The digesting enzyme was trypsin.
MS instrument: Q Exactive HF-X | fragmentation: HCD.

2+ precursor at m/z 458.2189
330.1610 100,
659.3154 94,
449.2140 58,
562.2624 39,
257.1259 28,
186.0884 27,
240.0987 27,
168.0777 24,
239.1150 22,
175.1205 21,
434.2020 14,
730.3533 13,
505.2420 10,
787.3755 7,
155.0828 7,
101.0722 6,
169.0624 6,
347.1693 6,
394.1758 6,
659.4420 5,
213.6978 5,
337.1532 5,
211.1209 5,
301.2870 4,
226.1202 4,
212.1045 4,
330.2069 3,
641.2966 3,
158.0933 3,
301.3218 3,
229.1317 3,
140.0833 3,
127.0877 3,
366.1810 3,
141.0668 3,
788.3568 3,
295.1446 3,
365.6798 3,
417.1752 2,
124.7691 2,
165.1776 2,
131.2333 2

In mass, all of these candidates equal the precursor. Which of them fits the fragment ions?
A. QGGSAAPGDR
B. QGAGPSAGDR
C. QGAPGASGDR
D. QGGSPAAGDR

The answer is C, QGAPGASGDR.

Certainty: 99%
Fragment matches:
y1	175.1205
y3	347.1693
y4	434.2020
y5	505.2420
y6	562.2624
y7	659.3154
y7++	330.1610
y8	730.3533
y8++	365.6798
y9	787.3755
b2	186.0884
b3	257.1259
y4-NH3	417.1752
b2-H2O	168.0777
b2-NH3	169.0624
b3-H2O	239.1150
b3-NH3	240.0987
b4-NH3	337.1532
b5-NH3	394.1758
a1	101.0722
a2	158.0933
a3	229.1317
parent-H2O++	449.2140
int. PG-CO	127.0877
int. PG	155.0828
int. GAP	226.1202